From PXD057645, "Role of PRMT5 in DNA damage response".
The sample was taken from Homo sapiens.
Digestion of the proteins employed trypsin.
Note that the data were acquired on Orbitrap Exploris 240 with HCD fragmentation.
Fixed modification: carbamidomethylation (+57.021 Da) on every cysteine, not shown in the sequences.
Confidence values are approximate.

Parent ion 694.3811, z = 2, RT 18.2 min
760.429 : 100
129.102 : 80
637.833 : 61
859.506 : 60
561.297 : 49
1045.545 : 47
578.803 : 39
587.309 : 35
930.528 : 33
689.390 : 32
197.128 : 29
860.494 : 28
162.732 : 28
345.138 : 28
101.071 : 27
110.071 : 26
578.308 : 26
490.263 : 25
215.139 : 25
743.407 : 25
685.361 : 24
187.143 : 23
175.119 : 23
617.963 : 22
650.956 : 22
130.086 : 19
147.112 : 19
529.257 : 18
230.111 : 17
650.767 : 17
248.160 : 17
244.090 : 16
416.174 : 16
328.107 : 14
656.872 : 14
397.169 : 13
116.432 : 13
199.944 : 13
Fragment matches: 147.112 = y_1 | 248.160 = y_2 | 490.263 = y_4 | 561.297 = y_5 | 689.390 = y_6 | 760.429 = y_7 | 859.506 = y_8 | 930.528 = y_9 | 1045.545 = y_10 | 587.309 = y_11(2+) | 637.833 = y_12(2+) | 215.139 = b_2 | 529.257 = b_5 | 129.102 = y_1-H2O | 130.086 = y_1-NH3 | 743.407 = y_7-NH3 | 578.308 = y_11-H2O(2+) | 578.803 = y_11-NH3(2+) | 197.128 = b_2-H2O | 187.143 = a_2 | 230.111 = TQ internal | 244.090 = QD internal | 345.138 = TQD internal | 416.174 = TQDA internal | 101.071 = imm Q
Possible sequences:
  LTQDAVAKANQTK (secure)
Elemental formula: C58H102N18O21; Theoretical neutral mass: 1386.7467 Da; Error: +0.7 ppm; Matched intensity: 77%; Bonds covered: 11 of 12; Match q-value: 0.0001; Protein's organism: Homo sapiens